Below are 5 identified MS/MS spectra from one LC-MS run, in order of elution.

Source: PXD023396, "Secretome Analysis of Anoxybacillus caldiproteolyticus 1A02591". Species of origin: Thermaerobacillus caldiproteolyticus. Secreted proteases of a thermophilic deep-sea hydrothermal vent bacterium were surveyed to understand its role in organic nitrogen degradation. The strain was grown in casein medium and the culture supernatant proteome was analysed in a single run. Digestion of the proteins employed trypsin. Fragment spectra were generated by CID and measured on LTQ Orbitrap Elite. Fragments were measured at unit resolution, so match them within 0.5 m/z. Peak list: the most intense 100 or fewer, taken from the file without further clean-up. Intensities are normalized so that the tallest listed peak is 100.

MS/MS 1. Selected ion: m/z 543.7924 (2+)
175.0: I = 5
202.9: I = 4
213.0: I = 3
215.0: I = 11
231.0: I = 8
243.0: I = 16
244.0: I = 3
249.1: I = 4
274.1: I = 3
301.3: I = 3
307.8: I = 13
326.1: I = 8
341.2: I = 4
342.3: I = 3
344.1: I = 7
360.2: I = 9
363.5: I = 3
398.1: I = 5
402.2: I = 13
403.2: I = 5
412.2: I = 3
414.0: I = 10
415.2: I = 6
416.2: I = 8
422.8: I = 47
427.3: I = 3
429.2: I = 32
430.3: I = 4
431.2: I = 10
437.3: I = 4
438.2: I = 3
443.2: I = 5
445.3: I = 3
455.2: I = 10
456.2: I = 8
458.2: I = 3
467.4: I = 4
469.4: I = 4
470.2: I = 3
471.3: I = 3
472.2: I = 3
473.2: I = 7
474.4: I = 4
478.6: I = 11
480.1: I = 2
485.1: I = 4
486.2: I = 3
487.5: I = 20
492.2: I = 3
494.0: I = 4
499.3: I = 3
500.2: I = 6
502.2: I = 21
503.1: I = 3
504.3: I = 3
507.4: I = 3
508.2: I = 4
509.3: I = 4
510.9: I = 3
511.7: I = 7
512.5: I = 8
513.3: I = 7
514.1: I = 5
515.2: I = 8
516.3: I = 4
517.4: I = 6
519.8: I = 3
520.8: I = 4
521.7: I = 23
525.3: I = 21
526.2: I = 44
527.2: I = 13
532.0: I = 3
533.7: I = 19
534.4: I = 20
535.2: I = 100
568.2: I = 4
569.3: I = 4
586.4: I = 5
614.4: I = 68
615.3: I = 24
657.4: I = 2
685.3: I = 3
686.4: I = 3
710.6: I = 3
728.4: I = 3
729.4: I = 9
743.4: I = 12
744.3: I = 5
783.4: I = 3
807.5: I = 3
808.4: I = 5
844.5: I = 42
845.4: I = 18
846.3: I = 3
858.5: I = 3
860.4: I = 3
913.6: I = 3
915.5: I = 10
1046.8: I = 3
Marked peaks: y1 (175.0) | a2 (215.0) | b2 (243.0) | y5++ (307.8) | b3-H2O (326.1) | b3 (344.1) | y3 (402.2) | y3 13C (403.2) | y7-H2O++ (414.0) | y7++ (422.8) | a4 (445.3) | b4-H2O (455.2) | b4 (473.2) | y8++ (487.5) | y4-H2O (499.3) | y4 (517.4) | precursor-H2O++ (535.2) | y5 (614.4) | y5 13C (615.3) | a6 (657.4) | b6 (685.3) | y6 (743.4) | y6 13C (744.3) | y7 (844.5) | y7 13C (845.4)
Proposed peptide: LETEPDKVR
Estimated confidence: near certain, 99%
Next best: none in contention
Calculated monoisotopic mass: 1085.5717 Da | Bonds covered: 7 of 8

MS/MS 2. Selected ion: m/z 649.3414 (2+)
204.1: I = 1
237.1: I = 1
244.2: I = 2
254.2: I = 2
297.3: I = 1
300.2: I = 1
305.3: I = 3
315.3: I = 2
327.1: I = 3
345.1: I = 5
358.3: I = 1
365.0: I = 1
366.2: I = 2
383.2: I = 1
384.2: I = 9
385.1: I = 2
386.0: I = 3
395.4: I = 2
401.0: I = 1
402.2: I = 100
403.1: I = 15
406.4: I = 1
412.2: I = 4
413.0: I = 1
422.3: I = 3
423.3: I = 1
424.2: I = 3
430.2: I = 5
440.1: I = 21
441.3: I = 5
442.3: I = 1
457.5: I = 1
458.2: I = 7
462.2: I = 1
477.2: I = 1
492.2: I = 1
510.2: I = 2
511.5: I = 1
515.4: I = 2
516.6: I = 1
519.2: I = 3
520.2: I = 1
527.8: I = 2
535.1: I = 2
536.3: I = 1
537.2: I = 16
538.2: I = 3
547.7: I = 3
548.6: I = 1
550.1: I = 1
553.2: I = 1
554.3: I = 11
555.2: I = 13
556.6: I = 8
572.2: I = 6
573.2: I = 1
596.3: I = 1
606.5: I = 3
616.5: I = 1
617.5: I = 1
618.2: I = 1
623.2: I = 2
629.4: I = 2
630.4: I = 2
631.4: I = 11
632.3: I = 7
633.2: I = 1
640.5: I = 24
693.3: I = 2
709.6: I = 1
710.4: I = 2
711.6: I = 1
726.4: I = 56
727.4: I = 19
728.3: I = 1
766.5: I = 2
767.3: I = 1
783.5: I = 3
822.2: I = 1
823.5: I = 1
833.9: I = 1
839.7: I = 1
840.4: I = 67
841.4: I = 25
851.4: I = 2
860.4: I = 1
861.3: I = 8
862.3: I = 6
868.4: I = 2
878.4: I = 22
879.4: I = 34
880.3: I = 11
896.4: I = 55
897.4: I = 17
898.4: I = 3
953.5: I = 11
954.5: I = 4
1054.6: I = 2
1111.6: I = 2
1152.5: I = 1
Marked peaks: y3 (305.3) | b4-H2O (327.1) | b4 (345.1) | y4-H2O (384.2) | y4-H2O 13C (385.1) | y4 (402.2) | y4 13C (403.1) | a5 (430.2) | b5-H2O (440.1) | b5-H2O 13C (441.3) | b5 (458.2) | y5 (515.4) | y10++ (527.8) | b6-H2O (554.3) | b6-NH3 (555.2) | y11++ (556.6) | b6 (572.2) | b6 13C (573.2) | precursor-H2O++ (640.5) | y7 (726.4) | y7 13C (727.4) | b8 (783.5) | y8 (840.4) | y8 13C (841.4) | a9 (868.4) | b9-H2O (878.4) | b9-NH3 (879.4) | b9-NH3 13C (880.3) | b9 (896.4) | b9 13C (897.4) | y9 (953.5) | y9 13C (954.5) | y11 (1111.6)
Proposed peptide: GEGTINPNIPTGK
Estimated confidence: near certain, 99%
Next best: none in contention
Calculated monoisotopic mass: 1296.6674 Da | Bonds covered: 8 of 12

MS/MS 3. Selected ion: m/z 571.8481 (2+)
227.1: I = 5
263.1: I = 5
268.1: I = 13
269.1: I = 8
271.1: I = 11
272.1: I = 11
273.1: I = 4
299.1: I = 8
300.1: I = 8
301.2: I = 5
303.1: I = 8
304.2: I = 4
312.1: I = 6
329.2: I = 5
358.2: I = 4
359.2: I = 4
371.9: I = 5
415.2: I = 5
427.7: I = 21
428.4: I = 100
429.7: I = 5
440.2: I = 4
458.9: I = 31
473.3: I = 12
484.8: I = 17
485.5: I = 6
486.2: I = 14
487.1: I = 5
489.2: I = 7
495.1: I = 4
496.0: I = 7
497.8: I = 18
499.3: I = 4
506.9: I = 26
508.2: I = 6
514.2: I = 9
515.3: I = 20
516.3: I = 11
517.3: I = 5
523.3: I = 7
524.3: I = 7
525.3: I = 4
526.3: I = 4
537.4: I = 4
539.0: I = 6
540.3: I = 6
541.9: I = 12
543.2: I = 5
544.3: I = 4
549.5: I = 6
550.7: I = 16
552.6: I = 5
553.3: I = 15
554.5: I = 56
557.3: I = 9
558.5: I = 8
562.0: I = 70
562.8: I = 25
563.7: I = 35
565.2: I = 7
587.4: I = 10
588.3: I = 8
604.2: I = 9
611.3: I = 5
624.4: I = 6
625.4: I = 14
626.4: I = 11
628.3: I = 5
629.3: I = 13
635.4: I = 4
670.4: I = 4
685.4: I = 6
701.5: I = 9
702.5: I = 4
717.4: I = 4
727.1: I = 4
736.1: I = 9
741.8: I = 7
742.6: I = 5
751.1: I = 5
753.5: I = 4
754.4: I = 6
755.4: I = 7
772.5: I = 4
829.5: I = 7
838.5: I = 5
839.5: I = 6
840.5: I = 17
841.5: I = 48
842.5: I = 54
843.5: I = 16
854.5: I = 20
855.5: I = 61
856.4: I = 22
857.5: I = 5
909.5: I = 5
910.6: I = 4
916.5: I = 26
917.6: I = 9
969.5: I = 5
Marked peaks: b2 (227.1) | y2 (303.1) | y9++ (458.9) | y4 (473.3) | y10++ (515.3) | b6-H2O (537.4) | precursor-NH3++ (563.7) | b7 (670.4) | y6 (701.5) | y6 13C (702.5) | y7-NH3 (755.4) | y7 (772.5) | y8 (829.5) | b9 (840.5) | y9 (916.5) | y9 13C (917.6)
Proposed peptide: LLSGALDGLKR
Estimated confidence: near certain, 99%
Next best: none in contention
Calculated monoisotopic mass: 1141.6819 Da | Bonds covered: 7 of 10

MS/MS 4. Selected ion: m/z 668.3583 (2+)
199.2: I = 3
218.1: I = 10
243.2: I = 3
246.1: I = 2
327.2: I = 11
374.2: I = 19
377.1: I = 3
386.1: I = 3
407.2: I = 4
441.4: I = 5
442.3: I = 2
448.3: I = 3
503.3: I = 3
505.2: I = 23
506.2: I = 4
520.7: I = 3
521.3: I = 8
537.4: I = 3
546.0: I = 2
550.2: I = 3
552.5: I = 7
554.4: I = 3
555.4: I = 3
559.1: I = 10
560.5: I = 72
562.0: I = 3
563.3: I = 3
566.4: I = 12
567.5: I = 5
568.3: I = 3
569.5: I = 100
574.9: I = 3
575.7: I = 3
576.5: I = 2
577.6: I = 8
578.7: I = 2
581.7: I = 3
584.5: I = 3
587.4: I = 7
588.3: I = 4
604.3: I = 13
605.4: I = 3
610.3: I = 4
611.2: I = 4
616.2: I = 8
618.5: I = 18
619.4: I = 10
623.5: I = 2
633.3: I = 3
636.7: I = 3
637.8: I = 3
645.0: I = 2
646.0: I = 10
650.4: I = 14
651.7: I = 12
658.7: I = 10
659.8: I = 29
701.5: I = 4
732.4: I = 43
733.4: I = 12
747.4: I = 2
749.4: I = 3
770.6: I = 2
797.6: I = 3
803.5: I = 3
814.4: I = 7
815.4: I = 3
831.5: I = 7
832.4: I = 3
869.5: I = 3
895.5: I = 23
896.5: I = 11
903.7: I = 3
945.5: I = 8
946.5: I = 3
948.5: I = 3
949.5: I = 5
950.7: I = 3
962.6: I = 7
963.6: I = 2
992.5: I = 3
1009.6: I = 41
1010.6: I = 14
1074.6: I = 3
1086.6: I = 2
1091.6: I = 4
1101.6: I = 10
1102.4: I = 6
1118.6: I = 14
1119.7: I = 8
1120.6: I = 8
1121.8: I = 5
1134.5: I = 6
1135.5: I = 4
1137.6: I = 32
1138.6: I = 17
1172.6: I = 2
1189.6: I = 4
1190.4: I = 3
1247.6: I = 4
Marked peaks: b2 (199.2) | y2 (218.1) | b3 (327.2) | y4 (374.2) | y5 (505.2) | y5 13C (506.2) | y10++ (569.5) | b5-NH3 (587.4) | b5-NH3 13C (588.3) | b5 (604.3) | b5 13C (605.4) | y6 or y11++ (618.5) | y7 (732.4) | y7 13C (733.4) | a7 (803.5) | b7-NH3 (814.4) | b7-NH3 13C (815.4) | b7 (831.5) | b7 13C (832.4) | y8 (895.5) | y8 13C (896.5) | b8-NH3 (945.5) | b8-NH3 13C (946.5) | b8 (962.6) | b8 13C (963.6) | y9-NH3 (992.5) | y9 (1009.6) | y9 13C (1010.6) | b10-NH3 (1101.6) | b10-NH3 13C (1102.4) | b10 (1118.6) | b10 13C (1119.7) | y10-NH3 (1120.6) | y10-NH3 13C (1121.8) | y10 (1137.6) | y10 13C (1138.6) | b11-NH3 (1172.6) | b11 (1189.6) | b11 13C (1190.4)
Proposed peptide: VVQNYNIMGVAK
Estimated confidence: near certain, 99%
Next best: none in contention
Calculated monoisotopic mass: 1334.7017 Da | Bonds covered: 8 of 11

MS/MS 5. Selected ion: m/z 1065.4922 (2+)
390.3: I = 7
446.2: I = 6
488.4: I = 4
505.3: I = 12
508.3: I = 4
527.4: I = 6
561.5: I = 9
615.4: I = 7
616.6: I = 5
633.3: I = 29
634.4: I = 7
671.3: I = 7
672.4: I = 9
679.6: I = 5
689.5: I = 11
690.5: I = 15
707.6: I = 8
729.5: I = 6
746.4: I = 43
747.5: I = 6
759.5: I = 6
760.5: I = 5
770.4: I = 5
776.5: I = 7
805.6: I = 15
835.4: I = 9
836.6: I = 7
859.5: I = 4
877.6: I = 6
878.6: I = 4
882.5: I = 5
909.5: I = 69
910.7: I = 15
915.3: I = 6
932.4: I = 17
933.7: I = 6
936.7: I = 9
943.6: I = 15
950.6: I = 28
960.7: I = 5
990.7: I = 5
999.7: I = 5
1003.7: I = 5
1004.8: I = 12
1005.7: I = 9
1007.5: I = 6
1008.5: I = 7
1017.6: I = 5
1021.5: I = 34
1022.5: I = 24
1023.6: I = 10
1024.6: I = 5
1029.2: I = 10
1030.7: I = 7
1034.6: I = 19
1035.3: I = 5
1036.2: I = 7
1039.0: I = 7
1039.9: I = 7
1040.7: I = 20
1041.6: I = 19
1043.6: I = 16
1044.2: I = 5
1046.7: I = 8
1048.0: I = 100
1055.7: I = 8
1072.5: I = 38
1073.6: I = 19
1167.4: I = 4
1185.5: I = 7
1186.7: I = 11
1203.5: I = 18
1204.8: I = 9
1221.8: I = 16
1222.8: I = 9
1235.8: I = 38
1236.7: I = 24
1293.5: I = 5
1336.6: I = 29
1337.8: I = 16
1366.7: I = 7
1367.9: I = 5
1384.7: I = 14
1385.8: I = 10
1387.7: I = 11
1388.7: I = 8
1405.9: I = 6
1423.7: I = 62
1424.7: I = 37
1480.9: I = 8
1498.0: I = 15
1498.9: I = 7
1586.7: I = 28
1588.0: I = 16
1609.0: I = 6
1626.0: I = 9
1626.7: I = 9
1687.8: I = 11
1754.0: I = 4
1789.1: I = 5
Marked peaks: y3 (390.3) | y4 (505.3) | b5-NH3 (527.4) | y5 (633.3) | y5 13C (634.4) | b6-H2O (689.5) | y6 (746.4) | y6 13C (747.5) | y13-H2O++ (835.4) | y7 (909.5) | y7 13C (910.7) | y16++ (1008.5) | y8 (1072.5) | y8 13C (1073.6) | b10-H2O (1203.5) | y9 (1235.8) | y9 13C (1236.7) | y10 (1336.6) | y10 13C (1337.8) | b11-H2O (1366.7) | b11 (1384.7) | b11 13C (1385.8) | y11 (1423.7) | y11 13C (1424.7) | y12 (1586.7) | y13 (1687.8)
Proposed peptide: NINTTYSTYYYLQDNTR
Estimated confidence: near certain, 99%
Next best: none in contention
Calculated monoisotopic mass: 2128.9702 Da | Bonds covered: 12 of 16